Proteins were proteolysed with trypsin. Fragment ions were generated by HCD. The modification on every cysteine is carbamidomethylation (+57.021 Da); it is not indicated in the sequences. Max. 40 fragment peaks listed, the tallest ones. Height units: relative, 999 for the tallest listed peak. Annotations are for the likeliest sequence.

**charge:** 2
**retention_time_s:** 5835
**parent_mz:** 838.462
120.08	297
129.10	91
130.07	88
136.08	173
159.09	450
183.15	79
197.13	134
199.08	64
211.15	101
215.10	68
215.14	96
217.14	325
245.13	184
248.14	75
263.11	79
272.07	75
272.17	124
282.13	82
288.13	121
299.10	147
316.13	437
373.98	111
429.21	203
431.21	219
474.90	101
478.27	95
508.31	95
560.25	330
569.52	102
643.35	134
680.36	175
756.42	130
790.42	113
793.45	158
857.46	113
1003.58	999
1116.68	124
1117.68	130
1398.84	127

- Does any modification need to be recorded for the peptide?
  No, none to report.

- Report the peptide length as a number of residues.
  It contains 14 residues.

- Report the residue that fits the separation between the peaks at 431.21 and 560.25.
  Here the gap is 129.04, a match for glutamate (E) with its residue mass of 129.04.

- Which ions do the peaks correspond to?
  {"y4": 508.31, "y6 +GD": 680.36, "y7 +I": 793.45, "y9 +PI": 1003.58, "y10 +I": 1116.68, "b2 +MI": 245.13, "b3 +W": 431.21, "b4 +E": 560.25, "y1-18": 129.10, "a2": 217.14, "internal-IP-28": 183.15, "internal-IT-18": 197.13, "internal-IP": 211.15, "internal-IT": 215.14, "internal-WE-28": 288.13, "internal-WE": 316.13, "internal-IWE": 429.21, "internal-PIIGDF": 643.35, "Imm-F": 120.08, "Imm-W": 159.09, "y10 M+1": 1117.68}

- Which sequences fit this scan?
  MIWEIPIIGDFITK
Reliability: near certain, 99%